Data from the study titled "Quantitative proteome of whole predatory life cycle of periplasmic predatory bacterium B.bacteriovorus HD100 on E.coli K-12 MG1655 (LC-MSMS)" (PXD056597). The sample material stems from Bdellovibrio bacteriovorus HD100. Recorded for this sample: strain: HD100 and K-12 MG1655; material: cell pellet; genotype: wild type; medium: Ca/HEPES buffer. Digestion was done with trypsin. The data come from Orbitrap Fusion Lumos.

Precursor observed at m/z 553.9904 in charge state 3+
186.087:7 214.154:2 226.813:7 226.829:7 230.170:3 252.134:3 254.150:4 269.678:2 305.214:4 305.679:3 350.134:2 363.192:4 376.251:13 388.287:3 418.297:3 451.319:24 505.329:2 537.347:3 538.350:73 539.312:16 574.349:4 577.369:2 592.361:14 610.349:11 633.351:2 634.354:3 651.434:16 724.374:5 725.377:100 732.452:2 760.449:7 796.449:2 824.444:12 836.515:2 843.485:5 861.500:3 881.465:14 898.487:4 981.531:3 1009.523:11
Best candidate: [+304.2071]-AYADVGQISK[+304.2071]
Assignment confidence: 99%
Next best: n/a
Mods: a TMTpro tag on the N-terminus and a TMTpro tag on K10 | Molecular formula: C62[13C]14H124N14[15N]4O22 | Calculated mass: 1658.9489 Da | Error: +0.3 ppm | Share of listed intensity explained: 77% | Backbone bonds with an ion: 9 of 9 | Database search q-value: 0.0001 | Taxon: Bdellovibrio bacteriovorus | Residues the ladder does not order: none
Fragment annotation:
* 186.087 = int. GQ
* 269.678 = y2^2+
* 305.214 = cleaved tag
* 350.134 = int. YAD
* 376.251 = b1
* 451.319 = y1
* 538.350 = y2
* 539.312 = b2
* 610.349 = b3
* 651.434 = y3
* 725.377 = b4
* 796.449 = a5
* 824.444 = b5
* 836.515 = y5
* 881.465 = b6
* 981.531 = a7
* 1009.523 = b7